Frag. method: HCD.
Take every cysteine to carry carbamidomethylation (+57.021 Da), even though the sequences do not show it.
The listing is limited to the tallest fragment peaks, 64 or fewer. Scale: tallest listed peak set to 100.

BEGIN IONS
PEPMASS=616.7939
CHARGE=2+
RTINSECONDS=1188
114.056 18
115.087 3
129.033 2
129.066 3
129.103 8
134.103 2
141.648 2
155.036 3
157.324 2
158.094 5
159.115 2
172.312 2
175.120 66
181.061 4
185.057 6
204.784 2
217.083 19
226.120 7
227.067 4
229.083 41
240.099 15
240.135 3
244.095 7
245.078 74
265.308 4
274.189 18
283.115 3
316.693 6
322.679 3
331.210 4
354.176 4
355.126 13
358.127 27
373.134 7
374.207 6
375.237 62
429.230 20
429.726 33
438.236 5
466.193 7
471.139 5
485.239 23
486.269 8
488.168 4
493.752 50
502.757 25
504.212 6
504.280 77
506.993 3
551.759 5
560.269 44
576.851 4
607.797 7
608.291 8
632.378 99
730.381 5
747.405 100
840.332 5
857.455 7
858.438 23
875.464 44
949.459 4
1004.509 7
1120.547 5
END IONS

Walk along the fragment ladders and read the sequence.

A precursor at m/z 616.7939 with charge 2+ means a neutral mass of 1231.573 Da.

y ions in order from the C-terminus, measured from water plus a proton (19.018):
y1 175.120: +156.102 = R
y2 274.189: +99.069 = V
y3 375.237: +101.048 = T
y4 504.280: +129.043 = E
y5 632.378: +128.098 = K
y6 747.405: +115.027 = D
y7 875.464: +128.059 = Q
y8 1004.509: +129.045 = E
Intact peptide (MH+) less the final y ion: 228.07 = a gap consistent with N + N

b ladder, starting at 1.007 for a proton, read from the N-terminus:
b1 114.056: +113.049 = A with the terminal +42.01
b2 229.083: +115.027 = D
b3 358.127: +129.044 = E

For the matched peptide, [Acetyl]-ADEQDKETVR, the calculated mass is 1231.568 Da.

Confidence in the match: 99%
Peak identities: y1 at 175.120, y2 at 274.189, y3 at 375.237, y4 at 504.280, y5 at 632.378, y5^2+ at 316.693, y6 at 747.405, y6^2+ at 374.207, y7 at 875.464, y7^2+ at 438.236, y8 at 1004.509, y8^2+ at 502.757, y9^2+ at 560.269, b1 at 114.056, b2 at 229.083, b3 at 358.127, y1-17 at 158.094, y4-18 at 486.269, y6-17 at 730.381, y7-18 at 857.455, y7-17 at 858.438, y7-18^2+ at 429.230, y7-17^2+ at 429.726, y8-18^2+ at 493.752, y9-17^2+ at 551.759, int DE-28 at 217.083, int DE-18 at 227.067, int QD at 244.095, int DE at 245.078, int DEQD at 488.168